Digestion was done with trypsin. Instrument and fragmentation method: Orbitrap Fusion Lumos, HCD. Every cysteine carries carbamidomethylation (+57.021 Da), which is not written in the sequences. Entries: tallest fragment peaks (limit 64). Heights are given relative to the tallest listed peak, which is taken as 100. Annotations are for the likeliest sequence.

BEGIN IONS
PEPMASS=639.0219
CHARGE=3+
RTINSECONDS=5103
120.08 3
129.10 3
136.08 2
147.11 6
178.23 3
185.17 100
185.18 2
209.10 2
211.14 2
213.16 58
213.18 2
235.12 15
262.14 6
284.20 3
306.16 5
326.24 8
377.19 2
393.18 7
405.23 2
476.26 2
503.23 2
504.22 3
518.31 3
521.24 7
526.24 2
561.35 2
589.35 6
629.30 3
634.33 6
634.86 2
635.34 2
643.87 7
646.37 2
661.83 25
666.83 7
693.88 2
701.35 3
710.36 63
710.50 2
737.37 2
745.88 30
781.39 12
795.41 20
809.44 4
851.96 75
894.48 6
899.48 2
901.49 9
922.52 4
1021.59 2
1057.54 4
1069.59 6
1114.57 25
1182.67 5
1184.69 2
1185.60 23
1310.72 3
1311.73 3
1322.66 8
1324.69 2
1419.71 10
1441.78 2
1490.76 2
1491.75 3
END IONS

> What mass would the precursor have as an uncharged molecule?
1914.044 Da, the result of (m/z minus 1.00728) times 3.

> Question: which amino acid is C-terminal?
That is lysine (K).

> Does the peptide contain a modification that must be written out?
The answer is no.

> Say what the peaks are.
mz,ion
147.11,y1 +K
262.14,y2 +D
393.18,y3 +M
521.24,y4 +Q
634.33,y5 +I
781.39,y6 +F
894.48,y7 +I
1057.54,y8 +Y
1114.57,y9 +G
1185.60,y10 +A
1322.66,y11 +H
661.83,y11++
1419.71,y12 +P
710.36,y12++
1490.76,y13 +A
745.88,y13++
795.41,y14++ +V
851.96,y15++ +L
901.49,y16++ +V
213.16,b2 +LV
326.24,b3 +L
1021.59,b10
129.10,y1-H2O
503.23,y4-H2O
504.22,y4-NH3
701.35,y12-H2O++
737.37,y13-NH3++
185.17,a2
209.10,HA internal
235.12,PH internal
284.20,LVA internal
306.16,APH internal
405.23,VAPH internal
526.24,PHAGY internal
120.08,imm F
136.08,imm Y

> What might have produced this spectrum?
LVLVAPHAGYIFIQMDK
Match confidence: very high, 99%

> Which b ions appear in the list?
b2, b3 and b10.

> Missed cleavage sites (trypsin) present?
No, none.

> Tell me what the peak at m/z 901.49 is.
The signal at m/z 901.49 corresponds to y16++, namely the last 16 residues (VLVAPHAGYIFIQMDK), charge 2+.